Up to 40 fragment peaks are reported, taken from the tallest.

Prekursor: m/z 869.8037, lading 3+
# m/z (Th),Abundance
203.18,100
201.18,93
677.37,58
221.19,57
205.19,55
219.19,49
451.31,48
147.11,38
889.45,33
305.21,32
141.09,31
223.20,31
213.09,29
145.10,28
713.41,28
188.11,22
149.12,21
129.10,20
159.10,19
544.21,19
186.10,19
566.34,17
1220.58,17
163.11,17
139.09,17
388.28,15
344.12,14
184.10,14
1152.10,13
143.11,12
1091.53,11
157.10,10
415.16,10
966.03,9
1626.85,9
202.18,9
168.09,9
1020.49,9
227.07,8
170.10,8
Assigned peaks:
451.31  y1 +K(itraq8)
566.34  y2 +D
713.41  y3 +F
966.03  y11²⁺
677.37  b3 +(ac)-SDK(itraq8)
889.45  b5 +PD
1020.49  b6 +M
1091.53  b7 +A
1220.58  b8 +E
227.07  b2-H2O
344.12  internal-PDM
415.16  internal-PDMA
544.21  internal-PDMAE
305.21  whole tag
Leading candidate: (ac)-SDK(itraq8)PDMAEIEK(itraq8)FDK(itraq8), 0.99
Mods: acetylation on the N-terminus, an iTRAQ 8-plex tag on K3, an iTRAQ 8-plex tag on K11 and an iTRAQ 8-plex tag on K14; Error: -5.3 ppm; Matched intensity: 30%; Backbone bonds with an ion: 8 of 13; From protein: Thymosin beta (TMSB4X, E7EC28); Position in protein: 2-15; Protein's organism: Capra hircus

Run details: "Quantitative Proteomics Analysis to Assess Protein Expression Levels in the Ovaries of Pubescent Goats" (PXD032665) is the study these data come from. Sample source (organism): Capra hircus. Conditions of this sample: strain: Anhui white goat; material: ovary; itraq mix: prepubertal and pubertal ovaries. The proteins underwent trypsin digestion. For these measurements the instrument was Q Exactive HF.